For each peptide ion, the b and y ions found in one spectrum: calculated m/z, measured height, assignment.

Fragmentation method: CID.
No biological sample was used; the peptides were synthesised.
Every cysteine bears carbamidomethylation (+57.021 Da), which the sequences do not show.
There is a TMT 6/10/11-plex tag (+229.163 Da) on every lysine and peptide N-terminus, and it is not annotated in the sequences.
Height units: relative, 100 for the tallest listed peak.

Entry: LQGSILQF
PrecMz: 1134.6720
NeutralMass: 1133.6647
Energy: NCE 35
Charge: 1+
peaks:
  969.593: 100  # b7
  841.534: 84  # b6
  728.450: 71  # b5
  615.366: 47  # b4
  471.313: 17  # b2
  528.334: 10  # b3
  343.254: 5  # b1
  792.425: 3  # y7

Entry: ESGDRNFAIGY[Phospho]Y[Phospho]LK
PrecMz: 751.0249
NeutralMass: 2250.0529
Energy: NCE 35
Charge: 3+
peaks:
  610.317: 100  # b9^2
  553.775: 63  # b8^2
  817.391: 53  # y10^2
  1032.441: 46  # y5
  618.293: 42  # b4
  518.256: 35  # b7^2
  376.276: 34  # y1
  739.340: 31  # y9^2
  732.389: 27  # y3
  1145.525: 19  # y6
  638.828: 17  # b10^2
  444.722: 15  # b6^2
  489.360: 13  # y2
  387.701: 12  # b5^2
  1216.562: 12  # y7
  975.419: 11  # y4
  938.399: 10  # b13^2
  516.724: 9  # y5^2
  881.857: 8  # b12^2
  359.213: 7  # b1
  503.266: 7  # b3
  1106.543: 7  # b8
  573.266: 6  # y6^2
  760.343: 6  # b11^2
  682.319: 5  # y8^2
  903.415: 5  # y12^2
  446.245: 4  # b2
  874.904: 4  # y11^2
  946.931: 4  # y13^2
  1035.506: 4  # b7
  1219.627: 4  # b9
  488.213: 3  # y4^2
  774.394: 3  # b5
  888.437: 3  # b6
  1363.630: 3  # y8
  608.785: 2  # y7^2
  1477.673: 2  # y9

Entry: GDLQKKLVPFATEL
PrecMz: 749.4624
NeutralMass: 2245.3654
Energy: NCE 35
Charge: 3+
peaks:
  785.518: 100  # b8^2
  735.984: 21  # b7^2
  677.350: 19  # y6
  943.098: 14  # b11^2
  679.442: 13  # b6^2
  923.084: 12  # y12^2
  515.303: 8  # b3
  402.219: 7  # b2
  993.621: 7  # b12^2
  907.579: 6  # b10^2
  1058.143: 4  # b13^2
  980.598: 3  # y13^2
  776.419: 2  # y7
  866.542: 2  # y11^2
  500.813: 1  # b5^2
  643.361: 1  # b4
  1000.619: 1  # b5